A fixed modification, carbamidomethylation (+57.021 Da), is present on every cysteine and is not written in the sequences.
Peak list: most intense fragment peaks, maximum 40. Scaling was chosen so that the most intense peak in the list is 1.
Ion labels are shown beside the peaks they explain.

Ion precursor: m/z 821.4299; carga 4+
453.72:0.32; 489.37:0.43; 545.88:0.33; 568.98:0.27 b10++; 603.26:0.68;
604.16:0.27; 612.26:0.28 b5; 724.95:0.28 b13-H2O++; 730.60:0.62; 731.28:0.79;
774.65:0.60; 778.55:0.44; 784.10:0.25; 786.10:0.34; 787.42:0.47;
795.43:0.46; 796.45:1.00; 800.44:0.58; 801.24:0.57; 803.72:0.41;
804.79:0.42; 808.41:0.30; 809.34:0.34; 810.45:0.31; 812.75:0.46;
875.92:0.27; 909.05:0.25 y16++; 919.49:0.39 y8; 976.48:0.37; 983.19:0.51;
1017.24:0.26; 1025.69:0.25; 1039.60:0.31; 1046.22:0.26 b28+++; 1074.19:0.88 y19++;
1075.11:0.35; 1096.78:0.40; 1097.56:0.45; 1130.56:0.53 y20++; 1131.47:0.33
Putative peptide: IRVENPNSLLDQSTALLTLWVDR[+0.9840]EGENAK (50%); or IRVENPNSLLDQSTALLTLWVDREGEN[+0.9840]AK (25%)
The doubt is over which residue is modified.

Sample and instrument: Cleaved with trypsin. Fragmented using CID. Fragment m/z values are accurate only to about 0.5.